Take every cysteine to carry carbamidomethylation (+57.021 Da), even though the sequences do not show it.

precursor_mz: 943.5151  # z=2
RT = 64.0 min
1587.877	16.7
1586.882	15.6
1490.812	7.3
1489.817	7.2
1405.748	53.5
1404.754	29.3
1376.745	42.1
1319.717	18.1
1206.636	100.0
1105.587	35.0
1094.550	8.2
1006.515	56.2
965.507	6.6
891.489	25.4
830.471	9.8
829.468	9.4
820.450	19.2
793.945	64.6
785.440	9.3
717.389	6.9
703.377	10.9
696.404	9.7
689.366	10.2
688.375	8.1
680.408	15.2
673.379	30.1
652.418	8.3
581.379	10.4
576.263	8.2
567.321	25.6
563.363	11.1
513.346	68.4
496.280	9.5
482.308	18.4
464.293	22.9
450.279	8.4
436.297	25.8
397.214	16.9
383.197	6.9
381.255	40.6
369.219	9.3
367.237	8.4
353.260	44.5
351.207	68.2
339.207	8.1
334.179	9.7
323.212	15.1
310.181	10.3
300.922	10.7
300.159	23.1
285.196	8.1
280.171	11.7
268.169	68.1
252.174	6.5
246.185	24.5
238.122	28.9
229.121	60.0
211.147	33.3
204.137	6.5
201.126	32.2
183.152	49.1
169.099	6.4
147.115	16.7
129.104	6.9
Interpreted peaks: 147.115 is y1 +K | 246.185 is y2 +V | 513.346 is y5 +PGI | 673.379 is y6 +C | 820.450 is y7 +F | 891.489 is y8 +A | 1006.515 is y9 +N(+0.98) | 1105.587 is y10 +V | 1206.636 is y11 +T | 1319.717 is y12 +I | 1376.745 is y13 +G | 1489.817 is y14 +L | 1586.882 is y15 +P | 793.945 is y15^2 | 829.468 is y16^2 +A | 229.121 is b2 +DL | 300.159 is b3 +A | 397.214 is b4 +P | 567.321 is b6 +LG | 680.408 is b7 +I | 129.104 is y1-18 | 201.126 is a2 | 369.219 is a4 | 169.099 is AP internal | 183.152 is PL-28 internal | 211.147 is PL internal | 268.169 is PLG internal | 339.207 is APLG internal | 367.237 is PGIV internal | 381.255 is PLGI internal | 1490.812 is y14+i | 1587.877 is y15+i
Ranking:
1) DLAPLGITVN(+0.98)AFCPGIVK (99%)
Modified residues: deamidation on N10
Elemental formula: C86H140N20O25S
Calculated monoisotopic mass: 1885.0019 Da
Intensity explained: 65%
Bond coverage: 14 of 17
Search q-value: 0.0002
Stretches of unproven order: D1-L2, P14-I16

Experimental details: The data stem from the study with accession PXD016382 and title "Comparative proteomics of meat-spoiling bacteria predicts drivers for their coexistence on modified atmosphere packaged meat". The digestion used trypsin. Mass spectrometer Q Exactive HF-X, fragmentation HCD.